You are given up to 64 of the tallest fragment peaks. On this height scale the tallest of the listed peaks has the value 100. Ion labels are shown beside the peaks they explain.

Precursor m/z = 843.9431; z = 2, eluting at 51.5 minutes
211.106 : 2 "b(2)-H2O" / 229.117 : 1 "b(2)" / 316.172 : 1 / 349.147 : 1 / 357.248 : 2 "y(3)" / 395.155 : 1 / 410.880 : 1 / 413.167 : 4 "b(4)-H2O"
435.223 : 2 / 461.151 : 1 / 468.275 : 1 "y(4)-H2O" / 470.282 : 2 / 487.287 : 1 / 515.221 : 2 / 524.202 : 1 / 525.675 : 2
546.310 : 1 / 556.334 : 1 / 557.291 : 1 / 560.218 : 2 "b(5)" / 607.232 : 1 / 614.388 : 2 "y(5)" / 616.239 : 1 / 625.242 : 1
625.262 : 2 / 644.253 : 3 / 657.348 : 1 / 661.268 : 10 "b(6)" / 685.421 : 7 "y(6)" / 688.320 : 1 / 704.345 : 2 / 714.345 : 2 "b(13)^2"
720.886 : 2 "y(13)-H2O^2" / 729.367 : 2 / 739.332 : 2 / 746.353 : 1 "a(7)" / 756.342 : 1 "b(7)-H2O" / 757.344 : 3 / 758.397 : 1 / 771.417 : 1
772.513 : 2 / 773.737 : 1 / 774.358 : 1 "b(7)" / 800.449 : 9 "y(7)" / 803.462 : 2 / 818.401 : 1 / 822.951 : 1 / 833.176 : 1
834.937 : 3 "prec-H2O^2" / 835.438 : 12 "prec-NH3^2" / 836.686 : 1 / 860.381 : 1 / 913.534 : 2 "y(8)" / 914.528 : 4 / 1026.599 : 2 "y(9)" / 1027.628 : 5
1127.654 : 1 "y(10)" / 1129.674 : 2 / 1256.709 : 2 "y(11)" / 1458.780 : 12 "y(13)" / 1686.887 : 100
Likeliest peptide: EVSDETILDAKEPLK
Chance of being right: 0.70
Other possibilities: EVSDETIIDAKEPLK - 0.25

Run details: Derived from Flavobacterium johnsoniae. Experimental condition: medium: CYE medium. Digest: trypsin. Note that the instrument was timsTOF Pro.